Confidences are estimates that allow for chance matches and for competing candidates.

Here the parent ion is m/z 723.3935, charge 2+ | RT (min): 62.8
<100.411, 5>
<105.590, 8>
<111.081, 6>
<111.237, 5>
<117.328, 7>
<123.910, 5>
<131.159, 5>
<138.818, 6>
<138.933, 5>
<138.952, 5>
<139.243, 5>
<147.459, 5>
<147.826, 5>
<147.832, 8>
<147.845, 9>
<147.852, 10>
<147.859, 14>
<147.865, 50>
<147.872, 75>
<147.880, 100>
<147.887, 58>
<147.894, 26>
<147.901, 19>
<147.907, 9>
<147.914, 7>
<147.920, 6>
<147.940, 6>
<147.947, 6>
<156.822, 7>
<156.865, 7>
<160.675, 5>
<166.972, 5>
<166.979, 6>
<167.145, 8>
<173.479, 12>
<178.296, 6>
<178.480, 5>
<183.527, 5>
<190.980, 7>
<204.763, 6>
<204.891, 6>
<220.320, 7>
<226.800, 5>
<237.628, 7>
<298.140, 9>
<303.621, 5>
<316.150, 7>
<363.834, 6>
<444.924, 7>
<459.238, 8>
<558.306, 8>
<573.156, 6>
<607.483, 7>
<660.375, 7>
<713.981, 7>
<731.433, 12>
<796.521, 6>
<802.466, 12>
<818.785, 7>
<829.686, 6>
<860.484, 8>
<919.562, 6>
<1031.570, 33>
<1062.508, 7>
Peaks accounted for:
731.433,y7
802.466,y8 +A
1031.570,y10 +TQ
316.150,b3 +VDT
298.140,b3-H2O
Putative peptide: VDTVTQAVAVVGMR
Probability: 90%
Lower-ranked matches: n/a
Theoretical neutral mass: 1444.7708 Da
Error: +1.1 ppm
Share of listed intensity explained: 10%
Bond coverage: 4 of 13
Species: Nitratidesulfovibrio vulgaris
Neutral mass: 1444.772 Da

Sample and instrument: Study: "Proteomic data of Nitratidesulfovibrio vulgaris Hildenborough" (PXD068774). Organism(s): Nitratidesulfovibrio vulgaris str. Hildenborough. Experimental condition: strain: Hildenborough DSM 644; material: whole cell pellet; treatment: no sulfamethoxazole; dose: 0 µM; medium: hydrogen, acetate, sulfate; time: day 31, late stationary phase; extract: tryptic digest of crude extract. Protease: trypsin. Instrument: Orbitrap Fusion, HCD.